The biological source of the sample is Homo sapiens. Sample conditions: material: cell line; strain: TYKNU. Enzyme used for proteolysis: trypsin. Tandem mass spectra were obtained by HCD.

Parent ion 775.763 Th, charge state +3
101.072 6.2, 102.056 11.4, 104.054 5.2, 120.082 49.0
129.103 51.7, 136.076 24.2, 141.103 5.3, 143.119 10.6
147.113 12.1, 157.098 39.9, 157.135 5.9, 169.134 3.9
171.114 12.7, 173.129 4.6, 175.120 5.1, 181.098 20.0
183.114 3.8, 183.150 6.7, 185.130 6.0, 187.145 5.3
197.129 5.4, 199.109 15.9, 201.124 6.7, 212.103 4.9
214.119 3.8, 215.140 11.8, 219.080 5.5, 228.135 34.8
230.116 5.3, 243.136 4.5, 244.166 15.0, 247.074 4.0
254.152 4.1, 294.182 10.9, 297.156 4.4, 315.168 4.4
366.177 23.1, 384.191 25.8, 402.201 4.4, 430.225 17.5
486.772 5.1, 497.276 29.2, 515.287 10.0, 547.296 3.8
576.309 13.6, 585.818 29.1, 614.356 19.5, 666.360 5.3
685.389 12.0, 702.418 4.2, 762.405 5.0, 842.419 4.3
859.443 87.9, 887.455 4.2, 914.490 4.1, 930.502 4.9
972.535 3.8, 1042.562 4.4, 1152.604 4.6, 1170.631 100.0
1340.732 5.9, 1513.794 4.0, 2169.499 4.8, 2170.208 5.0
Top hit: (+43.01)-IASSIVAQTAGIPTLPWSGSGLR [high, 99%]
Bond coverage: 16 of 22 | Protein: Acetyl-CoA carboxylase 1 (ACACA, Q13085) | Residues: 244-266 | Organism: Homo sapiens | Neutral mass: 2324.267 Da | Order not fixed by the main ion series: Q8-T9, P13-T14, S18-L22
Peaks accounted for:
- 1170.631: y11
- 859.443: y8
- 129.103: a1
- 157.098: b1
- 228.135: b2
- 497.276: b5-H2O
- 585.818: y11++
- 384.191: b4-H2O
- 181.098: int. PT-H2O
- 614.356: b6
- 430.225: y8++
- 199.109: int. PT
- 576.309: y6
- 171.114: int. VA
- 685.389: b7
- 215.140: int. TL
- 143.119: int. VA-CO
- 515.287: b5
- 201.124: int. SI
- 101.072: imm Q
- 1340.732: y13
- 197.129: int. TL-H2O
- 230.116: int. QT
- 187.145: int. TL-CO
- 486.772: y9++
- 175.120: y1
- 762.405: y7
- 212.103: int. QT-H2O
- 173.129: int. SI-CO
- 1152.604: y11-H2O
- 402.201: b4
- 315.168: b3
- 297.156: b3-H2O
- 1042.562: b11
- 842.419: y8-NH3
- 914.490: b9
- 183.114: int. SI-H2O
- 972.535: y9